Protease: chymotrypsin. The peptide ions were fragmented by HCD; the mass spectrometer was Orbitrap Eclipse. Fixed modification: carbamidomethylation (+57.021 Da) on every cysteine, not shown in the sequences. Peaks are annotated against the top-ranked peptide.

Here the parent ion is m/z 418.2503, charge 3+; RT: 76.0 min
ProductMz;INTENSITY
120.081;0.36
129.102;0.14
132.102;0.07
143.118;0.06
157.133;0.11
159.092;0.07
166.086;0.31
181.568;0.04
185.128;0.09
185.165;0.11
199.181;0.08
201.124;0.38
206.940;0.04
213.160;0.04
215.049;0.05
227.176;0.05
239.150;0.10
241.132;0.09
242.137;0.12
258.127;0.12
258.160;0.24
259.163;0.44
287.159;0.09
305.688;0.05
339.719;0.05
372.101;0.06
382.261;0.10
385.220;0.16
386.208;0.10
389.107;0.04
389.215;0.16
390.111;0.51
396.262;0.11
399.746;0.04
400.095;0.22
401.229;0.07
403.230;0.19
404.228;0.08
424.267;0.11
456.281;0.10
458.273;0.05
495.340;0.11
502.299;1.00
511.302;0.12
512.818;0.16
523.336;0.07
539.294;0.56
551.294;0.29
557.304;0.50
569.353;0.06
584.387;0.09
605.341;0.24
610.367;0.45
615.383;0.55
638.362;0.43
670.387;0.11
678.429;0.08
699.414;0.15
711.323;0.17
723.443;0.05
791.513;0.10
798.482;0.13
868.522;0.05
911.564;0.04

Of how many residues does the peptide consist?
It has 11 residues.

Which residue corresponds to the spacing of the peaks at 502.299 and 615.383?
gap=113.084; residue=leucine or isoleucine (L/I); residue mass=113.084

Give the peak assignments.
| m/z | ion |
|---|---|
| 132.102 | y1 +L |
| 403.230 | y3 +RD |
| 502.299 | y4 +V |
| 615.383 | y5 +I |
| 868.522 | y8 +PGV |
| 512.818 | y9^2+ +R |
| 569.353 | y10^2+ +L |
| 385.220 | b3 +DLR |
| 539.294 | b5 +PG |
| 638.362 | b6 +V |
| 386.208 | y3-NH3 |
| 201.124 | a2 |
| 511.302 | a5 |
| 610.367 | a6 |
| 424.267 | int LRPG |

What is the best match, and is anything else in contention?
DLRPGVIVRDL [high]

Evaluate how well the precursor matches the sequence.
Theory gives m/z 418.2506; the error is then -0.7 ppm.

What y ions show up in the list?
y1, y3, y4, y5, y8, y9 and y10.

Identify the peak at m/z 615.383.
That's y5 at m/z 615.383, in other words the last 5 residues (IVRDL), charge 1+.

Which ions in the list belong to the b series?
b3, b5 and b6.